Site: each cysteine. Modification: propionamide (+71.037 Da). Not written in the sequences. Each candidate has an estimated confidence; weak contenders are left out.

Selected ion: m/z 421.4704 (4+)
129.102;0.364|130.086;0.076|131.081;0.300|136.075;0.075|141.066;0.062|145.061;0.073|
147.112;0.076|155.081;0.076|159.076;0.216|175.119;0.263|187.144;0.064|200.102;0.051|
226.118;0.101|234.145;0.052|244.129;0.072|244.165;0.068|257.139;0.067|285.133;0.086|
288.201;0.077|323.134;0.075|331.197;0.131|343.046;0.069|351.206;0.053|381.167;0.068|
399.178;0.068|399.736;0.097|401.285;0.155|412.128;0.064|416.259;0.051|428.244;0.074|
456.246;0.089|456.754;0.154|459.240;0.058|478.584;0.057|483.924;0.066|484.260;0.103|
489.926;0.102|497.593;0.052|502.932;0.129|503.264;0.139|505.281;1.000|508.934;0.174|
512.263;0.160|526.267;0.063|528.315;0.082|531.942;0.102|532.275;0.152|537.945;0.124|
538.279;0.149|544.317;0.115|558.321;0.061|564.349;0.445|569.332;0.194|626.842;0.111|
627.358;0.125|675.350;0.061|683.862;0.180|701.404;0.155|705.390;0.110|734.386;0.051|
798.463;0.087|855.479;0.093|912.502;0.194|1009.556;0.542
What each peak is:
| m/z | ion |
|---|---|
| 505.28 | y9++ |
| 1009.56 | y9 |
| 564.35 | y4 |
| 131.08 | a2 |
| 175.12 | y1 |
| 159.08 | b2 |
| 569.33 | y10++ |
| 912.50 | y8 |
| 683.86 | y12++ |
| 508.93 | y14+++ |
| 401.29 | y3 |
| 701.40 | y5 |
| 456.75 | y8++ |
| 538.28 | y15+++ isotope |
| 537.95 | y15+++ |
| 626.84 | y11++ |
| 489.93 | y13+++ |
| 399.74 | y6++ |
| 855.48 | y7 |
| 456.25 | y12+++ |
| 798.46 | y6 |
| 288.20 | y2 |
| 155.08 | int. PG |
| 136.08 | imm(Y) |
| 428.24 | y7++ |
| 145.06 | int. SG |
| 244.13 | int. DK |
| 141.07 | b2-H2O |
| 675.35 | y12-NH3++ |
| 351.21 | y5++ |
| 734.39 | y13++ |
Best match: ASGTNDKPGGPHYILR
Probability correct: 0.99
PTMs: none | Molecular formula: C73H115N23O23 | Monoisotopic mass: 1681.8536 Da | Explained intensity: 64% | Protein match: Delta-1-pyrroline-5-carboxylate dehydrogenase, mitochondrial (ALDH4A1, P30038) | Position in protein: 525-540 | Organism: Homo sapiens | Neutral mass: 1681.852 Da | Stretches of unproven order: none

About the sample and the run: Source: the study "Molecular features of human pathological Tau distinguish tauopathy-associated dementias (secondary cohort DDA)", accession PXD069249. The origin of the sample is Homo sapiens. The protease here was trypsin. Which instrument and fragmentation? Q Exactive HF and HCD.